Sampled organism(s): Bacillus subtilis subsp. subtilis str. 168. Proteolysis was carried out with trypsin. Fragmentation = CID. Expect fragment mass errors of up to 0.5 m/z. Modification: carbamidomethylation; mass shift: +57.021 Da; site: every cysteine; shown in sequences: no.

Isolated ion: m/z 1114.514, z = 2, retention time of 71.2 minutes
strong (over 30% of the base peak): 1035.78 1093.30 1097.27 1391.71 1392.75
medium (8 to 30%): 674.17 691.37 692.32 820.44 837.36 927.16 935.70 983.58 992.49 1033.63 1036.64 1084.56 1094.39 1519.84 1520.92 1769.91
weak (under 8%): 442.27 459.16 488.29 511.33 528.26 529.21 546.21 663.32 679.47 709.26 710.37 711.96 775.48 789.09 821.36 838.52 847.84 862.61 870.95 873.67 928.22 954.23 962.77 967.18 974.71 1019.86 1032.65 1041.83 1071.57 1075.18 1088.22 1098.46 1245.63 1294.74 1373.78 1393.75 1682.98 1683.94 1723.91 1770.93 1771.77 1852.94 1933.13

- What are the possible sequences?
  (+43.01)-DHYSYKPAETSMSAEELVK (0.90)

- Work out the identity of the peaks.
  y4 (488.29), y7 (775.48), y12 (1294.74), y13 (1391.71), y14 (1519.84), y15 (1682.98), y16 (1769.91), y17 2+ (967.18), y18 2+ (1035.78), b3 (459.16), b4 (546.21), b5 (709.26), b6 (837.36), b16 2+ (935.70), y13-H2O (1373.78), b4-H2O (528.26), b5-H2O (691.37), b6-NH3 (820.44), b6-NH3 isotope (821.36), b6 isotope (838.52), y13 isotope (1392.75), y14 isotope (1520.92), y15 isotope (1683.94), y16 isotope (1770.93)

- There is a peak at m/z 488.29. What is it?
  The signal at m/z 488.29 corresponds to y4, namely the last 4 residues (ELVK), charge 1+.

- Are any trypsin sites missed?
  No site was missed.